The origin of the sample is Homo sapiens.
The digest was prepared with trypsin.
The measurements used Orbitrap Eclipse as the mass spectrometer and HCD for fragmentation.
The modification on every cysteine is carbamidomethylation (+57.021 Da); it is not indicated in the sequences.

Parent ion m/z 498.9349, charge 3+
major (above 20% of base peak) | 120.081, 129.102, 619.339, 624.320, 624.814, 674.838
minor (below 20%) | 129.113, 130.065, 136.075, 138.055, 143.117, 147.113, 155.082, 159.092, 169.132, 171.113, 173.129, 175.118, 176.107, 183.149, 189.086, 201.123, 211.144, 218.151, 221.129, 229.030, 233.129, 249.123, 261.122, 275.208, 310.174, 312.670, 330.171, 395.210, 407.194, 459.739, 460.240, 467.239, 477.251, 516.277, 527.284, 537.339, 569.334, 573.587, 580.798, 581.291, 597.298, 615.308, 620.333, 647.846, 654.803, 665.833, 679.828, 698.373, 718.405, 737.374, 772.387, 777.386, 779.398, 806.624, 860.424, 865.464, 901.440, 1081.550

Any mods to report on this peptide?
No, nothing to report.

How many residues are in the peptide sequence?
Peptide length = 12 residues.

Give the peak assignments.
147.113	y1 +K
275.208	y2 +K
619.339	y5 +SQE
310.174	y5^2
718.405	y6 +V
865.464	y7 +F
1081.550	y9 +DT
698.373	y11^2 +KW
777.386	b6
674.838	b11^2
129.102	y1-H2O
211.144	b2-NH3
665.833	b11-H2O^2
120.081	imm(F)
159.092	imm(W)

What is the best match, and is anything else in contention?
VKWDTFVSQEKK (confidence 99%)

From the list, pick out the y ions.
y1, y2, y5, y6, y7, y9 and y11.

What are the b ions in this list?
b6 and b11.

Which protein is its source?
Adenylate kinase isoenzyme 5 (AK5, Q9Y6K8), residues 54 to 65.

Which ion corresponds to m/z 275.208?
mz=275.208; ion=y2; description=the last 2 residues (KK), charge 1+